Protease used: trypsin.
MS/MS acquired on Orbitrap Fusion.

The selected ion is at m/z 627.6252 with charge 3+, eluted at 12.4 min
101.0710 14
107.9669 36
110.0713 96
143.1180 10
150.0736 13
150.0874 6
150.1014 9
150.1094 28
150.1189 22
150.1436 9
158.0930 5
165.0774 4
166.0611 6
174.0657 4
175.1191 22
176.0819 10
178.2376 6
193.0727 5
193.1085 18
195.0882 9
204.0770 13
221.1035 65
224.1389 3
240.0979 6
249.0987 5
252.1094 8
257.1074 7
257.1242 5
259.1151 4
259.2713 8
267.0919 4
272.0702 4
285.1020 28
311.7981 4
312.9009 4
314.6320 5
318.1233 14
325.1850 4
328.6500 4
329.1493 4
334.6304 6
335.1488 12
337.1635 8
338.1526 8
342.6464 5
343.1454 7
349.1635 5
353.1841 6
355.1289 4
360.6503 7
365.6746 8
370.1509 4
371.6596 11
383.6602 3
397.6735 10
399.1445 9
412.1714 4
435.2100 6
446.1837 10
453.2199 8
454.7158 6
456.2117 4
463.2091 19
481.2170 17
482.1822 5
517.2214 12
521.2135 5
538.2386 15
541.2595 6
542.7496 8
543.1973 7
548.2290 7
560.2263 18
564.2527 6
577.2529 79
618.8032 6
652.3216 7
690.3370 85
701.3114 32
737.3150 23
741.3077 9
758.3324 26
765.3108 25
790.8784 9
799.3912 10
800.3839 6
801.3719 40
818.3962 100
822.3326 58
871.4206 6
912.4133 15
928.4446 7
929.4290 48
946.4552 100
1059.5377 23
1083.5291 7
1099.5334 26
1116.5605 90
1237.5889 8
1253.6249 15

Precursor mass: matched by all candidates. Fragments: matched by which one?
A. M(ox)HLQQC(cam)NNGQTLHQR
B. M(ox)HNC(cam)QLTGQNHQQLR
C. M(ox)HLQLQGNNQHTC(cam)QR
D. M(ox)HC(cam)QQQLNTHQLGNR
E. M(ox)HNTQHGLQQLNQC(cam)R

E, peptide M(ox)HNTQHGLQQLNQC(cam)R. Matched ions (b and y): 2 for A, 3 for B, 5 for C, 2 for D and 15 for E.

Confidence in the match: very strong, 98%
Peak labels: 818.3962 y6; 946.4552 y7; 110.0713 imm. H; 1116.5605 y9; 690.3370 y5; 577.2529 y4; 221.1035 b2-CH4SO; 822.3326 b7; 929.4290 y7-NH3; 801.3719 y6-NH3; 701.3114 b6-CH4SO; 285.1020 b2; 758.3324 b7-CH4SO; 1099.5334 y9-NH3; 765.3108 b6; 737.3150 a6; 1059.5377 y8; 175.1191 y1; 463.2091 y3; 560.2263 y4-NH3; 481.2170 int HNTQ; 1253.6249 y10; 101.0710 imm. Q; 318.1233 y2-NH3; 335.1488 y2; 446.1837 y3-NH3; 195.0882 int HG; 399.1445 b3; 252.1094 int HN; 257.1074 a2; 871.4206 b8-CH4SO; 618.8032 y10-NH3^2+; 564.2527 b5-CH4SO; 314.6320 b5^2+; 158.0930 y1-NH3; 482.1822 b4-H2O; 257.1242 int QQ; 267.0919 b2-H2O